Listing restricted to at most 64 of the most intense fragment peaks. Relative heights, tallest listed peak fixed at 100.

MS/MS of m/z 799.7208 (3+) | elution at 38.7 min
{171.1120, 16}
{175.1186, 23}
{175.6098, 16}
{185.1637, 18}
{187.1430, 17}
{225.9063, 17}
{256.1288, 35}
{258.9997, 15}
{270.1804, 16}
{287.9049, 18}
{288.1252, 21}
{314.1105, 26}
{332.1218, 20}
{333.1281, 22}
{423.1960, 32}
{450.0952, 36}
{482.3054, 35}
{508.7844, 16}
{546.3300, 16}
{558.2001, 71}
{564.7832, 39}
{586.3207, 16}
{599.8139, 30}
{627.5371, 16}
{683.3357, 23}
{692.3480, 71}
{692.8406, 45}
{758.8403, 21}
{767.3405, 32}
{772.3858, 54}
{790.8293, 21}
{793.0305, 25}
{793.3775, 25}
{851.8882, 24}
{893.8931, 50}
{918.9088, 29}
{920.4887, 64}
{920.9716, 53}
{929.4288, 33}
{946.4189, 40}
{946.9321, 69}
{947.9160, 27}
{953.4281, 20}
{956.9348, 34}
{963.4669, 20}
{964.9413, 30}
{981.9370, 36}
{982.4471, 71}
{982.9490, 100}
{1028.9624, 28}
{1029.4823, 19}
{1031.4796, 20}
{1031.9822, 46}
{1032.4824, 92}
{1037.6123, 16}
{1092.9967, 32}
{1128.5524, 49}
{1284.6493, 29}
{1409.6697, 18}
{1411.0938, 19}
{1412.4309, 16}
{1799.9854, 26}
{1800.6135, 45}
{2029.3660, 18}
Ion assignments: 175.1186 is y(1), 185.1637 is a(2), 270.1804 is b(3), 599.8139 is y(11)²⁺, 893.8931 is y(17)²⁺, 929.4288 is y(18)²⁺, 964.9413 is y(19)²⁺, 1028.9624 is y(21)²⁺, 1092.9967 is y(23)²⁺
Potential peptides:
* LVGAGAAAGESCPDAPRAPQTSSQR (prob. 90%)
Chemical formula: C97H161N33O36S; Mass error: -4.0 ppm; Species: Homo sapiens; Precursor neutral mass: 2396.141 Da; Order not fixed by the main ion series: L1-V2, G5-A6, G9-D14, A15-Q24

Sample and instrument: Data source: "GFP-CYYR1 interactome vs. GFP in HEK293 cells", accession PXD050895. The sample originates from Homo sapiens. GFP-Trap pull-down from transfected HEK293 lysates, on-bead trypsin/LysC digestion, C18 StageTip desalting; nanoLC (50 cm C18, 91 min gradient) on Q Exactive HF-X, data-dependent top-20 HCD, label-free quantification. Conditions of this sample: strain: HEK293; material: cell lysate; extract: GFP-Trap affinity pull-down. The proteins had been digested by trypsin. Measured on Q Exactive HF-X (HCD).